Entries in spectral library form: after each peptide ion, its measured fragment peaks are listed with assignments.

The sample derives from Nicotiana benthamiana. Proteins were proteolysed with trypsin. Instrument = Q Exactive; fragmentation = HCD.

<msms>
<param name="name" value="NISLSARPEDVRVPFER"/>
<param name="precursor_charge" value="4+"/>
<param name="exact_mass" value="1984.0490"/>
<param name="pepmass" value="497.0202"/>
<peaks>
<Peak mz="155.12" intensity="7"/>
<Peak mz="159.08" intensity="4" ann="SA internal"/>
<Peak mz="159.09" intensity="4"/>
<Peak mz="171.11" intensity="3"/>
<Peak mz="173.13" intensity="10" ann="IS-CO internal"/>
<Peak mz="175.07" intensity="5"/>
<Peak mz="175.12" intensity="14" ann="y1"/>
<Peak mz="183.11" intensity="12" ann="IS-H2O internal"/>
<Peak mz="185.06" intensity="6"/>
<Peak mz="199.18" intensity="6"/>
<Peak mz="200.14" intensity="34" ann="a2"/>
<Peak mz="201.12" intensity="6" ann="IS internal"/>
<Peak mz="203.07" intensity="4"/>
<Peak mz="215.14" intensity="3"/>
<Peak mz="219.15" intensity="4"/>
<Peak mz="228.13" intensity="7" ann="b2"/>
<Peak mz="229.12" intensity="3"/>
<Peak mz="229.15" intensity="3"/>
<Peak mz="256.09" intensity="6"/>
<Peak mz="260.20" intensity="3"/>
<Peak mz="265.12" intensity="3"/>
<Peak mz="270.11" intensity="7"/>
<Peak mz="274.10" intensity="3"/>
<Peak mz="333.19" intensity="5"/>
<Peak mz="345.14" intensity="3"/>
<Peak mz="355.20" intensity="5"/>
<Peak mz="381.21" intensity="3"/>
<Peak mz="383.19" intensity="8"/>
<Peak mz="407.27" intensity="3"/>
<Peak mz="451.76" intensity="100" ann="y7^2+"/>
<Peak mz="468.28" intensity="7"/>
<Peak mz="478.95" intensity="8"/>
<Peak mz="488.50" intensity="7"/>
<Peak mz="488.76" intensity="3"/>
<Peak mz="519.94" intensity="8" ann="y13^3+"/>
<Peak mz="525.25" intensity="3"/>
<Peak mz="548.28" intensity="4" ann="y4"/>
<Peak mz="551.29" intensity="7"/>
<Peak mz="557.64" intensity="5" ann="y14^3+"/>
<Peak mz="558.30" intensity="3"/>
<Peak mz="586.65" intensity="32" ann="y15^3+"/>
<Peak mz="622.33" intensity="4" ann="y10^2+"/>
<Peak mz="622.83" intensity="5" ann="y10^2+ M+1"/>
<Peak mz="624.68" intensity="3"/>
<Peak mz="627.67" intensity="6"/>
<Peak mz="647.35" intensity="3" ann="y5"/>
<Peak mz="650.37" intensity="8"/>
<Peak mz="656.30" intensity="5"/>
<Peak mz="658.38" intensity="3"/>
<Peak mz="701.40" intensity="4"/>
<Peak mz="721.41" intensity="12"/>
<Peak mz="728.41" intensity="4"/>
<Peak mz="746.37" intensity="9"/>
<Peak mz="747.39" intensity="8"/>
<Peak mz="749.41" intensity="4"/>
<Peak mz="769.39" intensity="5"/>
<Peak mz="770.89" intensity="7" ann="y13-NH3^2+"/>
<Peak mz="771.91" intensity="3"/>
<Peak mz="784.43" intensity="3"/>
<Peak mz="792.44" intensity="7"/>
<Peak mz="856.41" intensity="35"/>
<Peak mz="879.47" intensity="3" ann="y15^2+"/>
<Peak mz="880.46" intensity="4"/>
<Peak mz="979.49" intensity="4"/>
</peaks>
</msms>
Conf.: confident

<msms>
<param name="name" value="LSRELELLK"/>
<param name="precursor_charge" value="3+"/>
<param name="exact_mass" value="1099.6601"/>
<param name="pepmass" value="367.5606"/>
<peaks>
<Peak mz="157.11" intensity="3"/>
<Peak mz="159.09" intensity="2"/>
<Peak mz="164.09" intensity="4"/>
<Peak mz="171.08" intensity="2"/>
<Peak mz="173.10" intensity="2"/>
<Peak mz="175.09" intensity="7"/>
<Peak mz="175.12" intensity="9"/>
<Peak mz="186.60" intensity="3"/>
<Peak mz="187.14" intensity="6" ann="y3^2+"/>
<Peak mz="189.09" intensity="2"/>
<Peak mz="197.13" intensity="3"/>
<Peak mz="199.18" intensity="19"/>
<Peak mz="215.14" intensity="22"/>
<Peak mz="227.17" intensity="17"/>
<Peak mz="242.19" intensity="8" ann="y2-H2O"/>
<Peak mz="243.13" intensity="33"/>
<Peak mz="251.67" intensity="3" ann="y4^2+"/>
<Peak mz="255.11" intensity="2"/>
<Peak mz="260.20" intensity="62" ann="y2"/>
<Peak mz="261.16" intensity="2"/>
<Peak mz="272.13" intensity="29"/>
<Peak mz="285.01" intensity="6"/>
<Peak mz="288.20" intensity="19"/>
<Peak mz="301.16" intensity="2"/>
<Peak mz="306.16" intensity="4"/>
<Peak mz="308.21" intensity="2" ann="y5^2+"/>
<Peak mz="328.16" intensity="4"/>
<Peak mz="329.16" intensity="11"/>
<Peak mz="329.19" intensity="3"/>
<Peak mz="344.98" intensity="6"/>
<Peak mz="345.19" intensity="27"/>
<Peak mz="349.08" intensity="2"/>
<Peak mz="355.17" intensity="8" ann="SRE-H2O internal"/>
<Peak mz="356.22" intensity="17" ann="LEL internal"/>
<Peak mz="362.21" intensity="4"/>
<Peak mz="371.23" intensity="35"/>
<Peak mz="371.27" intensity="2"/>
<Peak mz="373.18" intensity="86" ann="SRE internal"/>
<Peak mz="389.24" intensity="19"/>
<Peak mz="403.23" intensity="11"/>
<Peak mz="407.27" intensity="4"/>
<Peak mz="414.25" intensity="13"/>
<Peak mz="416.30" intensity="2"/>
<Peak mz="440.26" intensity="2"/>
<Peak mz="441.25" intensity="2"/>
<Peak mz="442.24" intensity="21"/>
<Peak mz="458.27" intensity="54" ann="a4"/>
<Peak mz="468.26" intensity="5" ann="b4-H2O"/>
<Peak mz="469.25" intensity="2"/>
<Peak mz="486.27" intensity="100" ann="b4"/>
<Peak mz="487.33" intensity="2"/>
<Peak mz="502.32" intensity="61" ann="y4"/>
<Peak mz="508.29" intensity="4"/>
<Peak mz="520.35" intensity="6"/>
<Peak mz="522.30" intensity="3"/>
<Peak mz="545.34" intensity="4"/>
<Peak mz="571.36" intensity="14" ann="a5"/>
<Peak mz="589.31" intensity="12"/>
<Peak mz="599.35" intensity="26" ann="b5"/>
<Peak mz="615.40" intensity="31" ann="y5"/>
<Peak mz="621.39" intensity="13"/>
<Peak mz="635.39" intensity="2"/>
<Peak mz="636.38" intensity="2"/>
<Peak mz="658.43" intensity="3"/>
</peaks>
</msms>
Conf.: fairly confident

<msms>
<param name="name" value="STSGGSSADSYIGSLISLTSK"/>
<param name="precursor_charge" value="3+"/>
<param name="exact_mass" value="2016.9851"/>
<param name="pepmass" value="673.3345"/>
<peaks>
<Peak mz="161.09" intensity="6" ann="a2"/>
<Peak mz="171.08" intensity="6" ann="b2-H2O"/>
<Peak mz="171.11" intensity="6" ann="IG internal"/>
<Peak mz="173.13" intensity="12" ann="SL-CO internal"/>
<Peak mz="175.12" intensity="10"/>
<Peak mz="183.11" intensity="5" ann="SL-H2O internal"/>
<Peak mz="183.15" intensity="5"/>
<Peak mz="185.16" intensity="8"/>
<Peak mz="187.14" intensity="5" ann="LT-CO internal"/>
<Peak mz="189.09" intensity="10" ann="b2"/>
<Peak mz="199.18" intensity="6"/>
<Peak mz="200.14" intensity="7"/>
<Peak mz="201.12" intensity="15" ann="SL internal"/>
<Peak mz="202.08" intensity="4" ann="SGG internal"/>
<Peak mz="211.14" intensity="5"/>
<Peak mz="215.14" intensity="7" ann="LT internal"/>
<Peak mz="230.08" intensity="8"/>
<Peak mz="230.11" intensity="6"/>
<Peak mz="233.16" intensity="6"/>
<Peak mz="234.14" intensity="9" ann="y2"/>
<Peak mz="240.14" intensity="8" ann="IGS-H2O internal"/>
<Peak mz="242.15" intensity="5"/>
<Peak mz="258.11" intensity="5" ann="b3-H2O"/>
<Peak mz="258.14" intensity="5" ann="IGS internal"/>
<Peak mz="262.15" intensity="5"/>
<Peak mz="335.19" intensity="16" ann="y3"/>
<Peak mz="357.18" intensity="5"/>
<Peak mz="371.23" intensity="5" ann="IGSL internal"/>
<Peak mz="375.24" intensity="8"/>
<Peak mz="390.16" intensity="4" ann="b5"/>
<Peak mz="393.14" intensity="5"/>
<Peak mz="448.28" intensity="11" ann="y4"/>
<Peak mz="528.20" intensity="4"/>
<Peak mz="535.31" intensity="33" ann="y5"/>
<Peak mz="562.21" intensity="6"/>
<Peak mz="585.99" intensity="5"/>
<Peak mz="590.33" intensity="14"/>
<Peak mz="630.38" intensity="5" ann="y6-H2O"/>
<Peak mz="635.67" intensity="6"/>
<Peak mz="638.28" intensity="6"/>
<Peak mz="648.39" intensity="50" ann="y6"/>
<Peak mz="659.86" intensity="6"/>
<Peak mz="750.29" intensity="5" ann="b9"/>
<Peak mz="753.39" intensity="13"/>
<Peak mz="761.48" intensity="9" ann="y7"/>
<Peak mz="783.28" intensity="4"/>
<Peak mz="789.39" intensity="6"/>
<Peak mz="801.30" intensity="6"/>
<Peak mz="819.32" intensity="11" ann="b10-H2O"/>
<Peak mz="837.32" intensity="7" ann="b10"/>
<Peak mz="838.34" intensity="5"/>
<Peak mz="848.51" intensity="15" ann="y8"/>
<Peak mz="878.47" intensity="7"/>
<Peak mz="887.52" intensity="10" ann="y9-H2O"/>
<Peak mz="894.97" intensity="5"/>
<Peak mz="903.96" intensity="5"/>
<Peak mz="905.53" intensity="100" ann="y9"/>
<Peak mz="946.35" intensity="7"/>
<Peak mz="964.37" intensity="12"/>
<Peak mz="982.38" intensity="13" ann="b11-H2O"/>
<Peak mz="1000.39" intensity="10" ann="b11"/>
<Peak mz="1018.61" intensity="27" ann="y10"/>
<Peak mz="1102.46" intensity="6"/>
<Peak mz="1268.70" intensity="5" ann="y12"/>
</peaks>
</msms>
Conf.: confident

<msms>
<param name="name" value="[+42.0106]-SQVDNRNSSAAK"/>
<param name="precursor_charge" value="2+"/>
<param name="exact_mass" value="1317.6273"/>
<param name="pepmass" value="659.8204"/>
<peaks>
<Peak mz="200.14" intensity="18" ann="y2-H2O"/>
<Peak mz="218.15" intensity="68" ann="y2"/>
<Peak mz="240.10" intensity="84" ann="b2-H2O"/>
<Peak mz="244.17" intensity="42"/>
<Peak mz="249.83" intensity="19"/>
<Peak mz="258.11" intensity="29" ann="b2"/>
<Peak mz="289.19" intensity="19" ann="y3"/>
<Peak mz="357.17" intensity="28" ann="b3"/>
<Peak mz="360.22" intensity="29"/>
<Peak mz="365.11" intensity="18"/>
<Peak mz="378.18" intensity="19"/>
<Peak mz="411.73" intensity="21"/>
<Peak mz="414.20" intensity="38"/>
<Peak mz="424.22" intensity="54" ann="y8^2+"/>
<Peak mz="424.72" intensity="24"/>
<Peak mz="461.27" intensity="73"/>
<Peak mz="481.20" intensity="80"/>
<Peak mz="485.27" intensity="58"/>
<Peak mz="513.27" intensity="46"/>
<Peak mz="554.30" intensity="20"/>
<Peak mz="641.36" intensity="67"/>
<Peak mz="650.81" intensity="39" ann="precursor-H2O^2+"/>
<Peak mz="651.32" intensity="42" ann="precursor-NH3^2+"/>
<Peak mz="962.47" intensity="55" ann="y9"/>
<Peak mz="1030.47" intensity="26"/>
<Peak mz="1061.54" intensity="33" ann="y10"/>
<Peak mz="1101.49" intensity="45" ann="b10"/>
<Peak mz="1144.52" intensity="49"/>
<Peak mz="1145.53" intensity="51"/>
<Peak mz="1172.53" intensity="100" ann="b11"/>
<Peak mz="1278.29" intensity="24"/>
</peaks>
</msms>
Conf.: confident

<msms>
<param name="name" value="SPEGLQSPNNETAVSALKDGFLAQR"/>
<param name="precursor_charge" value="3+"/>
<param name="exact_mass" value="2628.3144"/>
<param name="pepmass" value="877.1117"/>
<peaks>
<Peak mz="157.10" intensity="15" ann="a2"/>
<Peak mz="173.13" intensity="7"/>
<Peak mz="185.09" intensity="15" ann="b2"/>
<Peak mz="252.11" intensity="8"/>
<Peak mz="284.12" intensity="8" ann="PEG internal"/>
<Peak mz="314.13" intensity="18" ann="b3"/>
<Peak mz="318.09" intensity="9"/>
<Peak mz="366.10" intensity="7"/>
<Peak mz="371.15" intensity="14" ann="b4"/>
<Peak mz="397.21" intensity="9" ann="PEGL internal"/>
<Peak mz="437.21" intensity="9"/>
<Peak mz="438.17" intensity="7"/>
<Peak mz="456.24" intensity="16" ann="a5"/>
<Peak mz="480.22" intensity="9"/>
<Peak mz="484.24" intensity="20" ann="b5"/>
<Peak mz="501.26" intensity="8"/>
<Peak mz="551.25" intensity="32"/>
<Peak mz="577.26" intensity="10"/>
<Peak mz="579.28" intensity="12"/>
<Peak mz="586.33" intensity="10"/>
<Peak mz="612.30" intensity="20" ann="b6"/>
<Peak mz="664.34" intensity="25"/>
<Peak mz="666.28" intensity="9"/>
<Peak mz="688.38" intensity="7" ann="y13^2+"/>
<Peak mz="689.35" intensity="7"/>
<Peak mz="691.39" intensity="20" ann="y6"/>
<Peak mz="699.33" intensity="15" ann="b7"/>
<Peak mz="700.32" intensity="7"/>
<Peak mz="737.36" intensity="10"/>
<Peak mz="748.33" intensity="10"/>
<Peak mz="761.36" intensity="17"/>
<Peak mz="762.34" intensity="9"/>
<Peak mz="765.35" intensity="80"/>
<Peak mz="779.37" intensity="100" ann="b8-NH3"/>
<Peak mz="790.09" intensity="9"/>
<Peak mz="806.41" intensity="16" ann="y7"/>
<Peak mz="816.40" intensity="8"/>
<Peak mz="833.41" intensity="20"/>
<Peak mz="848.43" intensity="13"/>
<Peak mz="850.44" intensity="73"/>
<Peak mz="860.43" intensity="29"/>
<Peak mz="861.41" intensity="56"/>
<Peak mz="871.78" intensity="12"/>
<Peak mz="917.48" intensity="8" ann="y17^2+"/>
<Peak mz="934.51" intensity="16" ann="y8"/>
<Peak mz="966.00" intensity="68" ann="y18^2+"/>
<Peak mz="979.51" intensity="9"/>
<Peak mz="1009.52" intensity="60" ann="y19^2+"/>
<Peak mz="1046.52" intensity="9"/>
<Peak mz="1047.56" intensity="7"/>
<Peak mz="1064.52" intensity="7"/>
<Peak mz="1065.03" intensity="24" ann="y20-NH3^2+"/>
<Peak mz="1073.06" intensity="9"/>
<Peak mz="1073.53" intensity="17" ann="y20^2+"/>
<Peak mz="1074.05" intensity="20"/>
<Peak mz="1093.06" intensity="12"/>
<Peak mz="1118.62" intensity="13" ann="y10"/>
<Peak mz="1130.58" intensity="9"/>
<Peak mz="1158.59" intensity="14" ann="y22^2+"/>
<Peak mz="1189.59" intensity="9"/>
<Peak mz="1205.66" intensity="25" ann="y11"/>
<Peak mz="1304.73" intensity="10" ann="y12"/>
<Peak mz="1375.74" intensity="9" ann="y13"/>
<Peak mz="1476.79" intensity="8"/>
</peaks>
</msms>
Conf.: confident